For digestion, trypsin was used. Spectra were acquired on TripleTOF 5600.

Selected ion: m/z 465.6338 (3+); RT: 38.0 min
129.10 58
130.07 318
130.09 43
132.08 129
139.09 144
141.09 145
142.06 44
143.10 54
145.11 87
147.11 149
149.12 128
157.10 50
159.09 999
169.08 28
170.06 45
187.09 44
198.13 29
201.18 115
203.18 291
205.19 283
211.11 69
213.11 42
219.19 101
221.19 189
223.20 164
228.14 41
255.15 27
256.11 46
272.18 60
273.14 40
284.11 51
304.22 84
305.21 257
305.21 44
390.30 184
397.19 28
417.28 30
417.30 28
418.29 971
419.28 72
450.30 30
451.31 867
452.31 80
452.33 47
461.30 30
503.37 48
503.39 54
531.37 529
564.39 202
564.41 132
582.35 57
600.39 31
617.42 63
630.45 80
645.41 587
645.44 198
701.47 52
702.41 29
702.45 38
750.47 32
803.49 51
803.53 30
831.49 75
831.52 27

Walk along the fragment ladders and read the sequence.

The uncharged mass of the precursor at m/z 465.6338 (3+) is 1393.880 Da.

y ions, from the C-terminus, starting at water plus a proton (19.018):
y1 451.31: +432.29 = K(+304.21)
y2 564.41: +113.10 = L/I
y(n) 750.47: +186.06 = possibly W, or A + D, or E + G (order not shown)
Interval from the last y ion to the full peptide (MH+): 644.42 = a gap, not read here

b ladder as read from the N-terminus, with a proton (1.007) as the base:
b1 418.29: +417.28 = L/I with the terminal +304.21
b2 531.37: +113.08 = L/I
b3 645.41: +114.04 = N
b4 702.45: +57.04 = G
b5 831.49: +129.04 = E
Remainder from the last b ion to MH+ minus water: 545.39 = possibly K(+304.21) + L/I (order not shown)

The peptide (+304.21)-LLNGELK(+304.21) is the match, with a theoretical mass of 1393.875 Da. Caveat: nothing in these steps tells L from I.

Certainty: strong
What each peak is: 451.31: y(1), 564.41: y(2), 750.47: y(4), 418.29: b(1), 531.37: b(2), 645.41: b(3), 702.45: b(4), 831.49: b(5), 390.30: a(1), 503.39: a(2), 617.42: a(3), 305.21: cleaved tag